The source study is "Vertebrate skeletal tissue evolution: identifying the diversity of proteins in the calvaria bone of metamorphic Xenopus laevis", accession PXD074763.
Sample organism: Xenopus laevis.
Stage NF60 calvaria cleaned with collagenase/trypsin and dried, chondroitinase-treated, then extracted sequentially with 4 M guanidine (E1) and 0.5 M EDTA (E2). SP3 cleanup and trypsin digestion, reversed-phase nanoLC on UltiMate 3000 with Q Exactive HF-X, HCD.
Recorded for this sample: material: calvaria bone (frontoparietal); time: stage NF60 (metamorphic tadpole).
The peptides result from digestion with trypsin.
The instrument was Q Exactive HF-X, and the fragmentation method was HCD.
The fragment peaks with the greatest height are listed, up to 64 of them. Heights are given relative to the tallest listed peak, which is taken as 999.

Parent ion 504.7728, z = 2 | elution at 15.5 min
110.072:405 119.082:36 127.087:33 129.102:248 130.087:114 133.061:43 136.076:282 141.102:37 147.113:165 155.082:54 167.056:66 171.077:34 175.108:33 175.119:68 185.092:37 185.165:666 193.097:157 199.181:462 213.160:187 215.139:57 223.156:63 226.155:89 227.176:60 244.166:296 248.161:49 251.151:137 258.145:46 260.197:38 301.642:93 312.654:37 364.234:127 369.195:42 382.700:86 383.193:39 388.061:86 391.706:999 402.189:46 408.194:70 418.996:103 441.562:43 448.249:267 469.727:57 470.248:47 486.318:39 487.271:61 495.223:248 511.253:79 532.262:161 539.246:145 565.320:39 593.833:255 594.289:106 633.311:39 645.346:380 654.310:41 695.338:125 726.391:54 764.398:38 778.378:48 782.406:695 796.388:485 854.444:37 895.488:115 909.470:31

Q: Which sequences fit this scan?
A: VITTVSC[Carbamidomethyl]TK (very strong, 99%)

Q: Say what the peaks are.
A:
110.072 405 ?
119.082 36 ?
127.087 33 ?
129.102 248 y1-H2O
130.087 114 y1-NH3
133.061 43 ?
136.076 282 ?
141.102 37 ?
147.113 165 y1
155.082 54 ?
167.056 66 ?
171.077 34 ?
175.108 33 ?
175.119 68 ?
185.092 37 ?
185.165 666 a2
193.097 157 ?
199.181 462 ?
213.160 187 b2
215.139 57 ?
223.156 63 ?
226.155 89 ?
227.176 60 ?
244.166 296 ?
248.161 49 y2
251.151 137 ?
258.145 46 ?
260.197 38 ?
301.642 93 ?
312.654 37 ?
364.234 127 ?
369.195 42 ?
382.700 86 ?
383.193 39 ?
388.061 86 ?
391.706 999 ?
402.189 46 ?
408.194 70 y3
418.996 103 ?
441.562 43 ?
448.249 267 ?
469.727 57 ?
470.248 47 ?
486.318 39 ?
487.271 61 ?
495.223 248 y4
511.253 79 ?
532.262 161 ?
539.246 145 ?
565.320 39 ?
593.833 255 ?
594.289 106 y5
633.311 39 ?
645.346 380 ?
654.310 41 ?
695.338 125 y6
726.391 54 ?
764.398 38 ?
778.378 48 y7-H2O
782.406 695 ?
796.388 485 y7
854.444 37 ?
895.488 115 ?
909.470 31 y8

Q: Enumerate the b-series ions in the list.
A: b2.

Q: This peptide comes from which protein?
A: LOC398654 protein (LOC398654, Q08B14), residues 326 to 334 (shared; other genes: 2).